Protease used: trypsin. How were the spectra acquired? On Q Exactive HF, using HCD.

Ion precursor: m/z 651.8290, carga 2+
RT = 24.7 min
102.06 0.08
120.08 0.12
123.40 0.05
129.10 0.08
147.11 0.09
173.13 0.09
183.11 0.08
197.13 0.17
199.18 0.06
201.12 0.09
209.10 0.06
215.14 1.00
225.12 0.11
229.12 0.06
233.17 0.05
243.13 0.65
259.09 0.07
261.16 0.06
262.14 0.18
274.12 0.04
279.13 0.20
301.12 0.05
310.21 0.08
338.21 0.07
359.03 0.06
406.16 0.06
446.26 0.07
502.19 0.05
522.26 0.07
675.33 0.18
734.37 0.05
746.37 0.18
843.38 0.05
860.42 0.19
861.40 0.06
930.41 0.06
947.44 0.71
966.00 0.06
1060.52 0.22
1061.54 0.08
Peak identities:
m/z 215.14: a2
m/z 947.44: y9
m/z 243.13: b2
m/z 1060.52: y10
m/z 860.42: y8
m/z 746.37: y7
m/z 262.14: y2
m/z 675.33: y6
m/z 225.12: b2-18
m/z 201.12: int(IS)
m/z 173.13: int(IS-28)
m/z 147.11: y1
m/z 102.06: a1
m/z 129.10: y1-18
m/z 183.11: int(IS-18)
m/z 446.26: y4
m/z 338.21: b3-18
m/z 522.26: y10-17(2+)
m/z 930.41: y9-17
m/z 229.12: int(ID)
m/z 843.38: y8-17
m/z 301.12: int(AND)
Candidate peptides:
- ELISNANDAIDK: confident
Modifications: none | Precursor mass error: -2.2 ppm | Explained intensity: 76% | Cleavages seen: 8 of 11 | Neutral mass: 1301.643 Da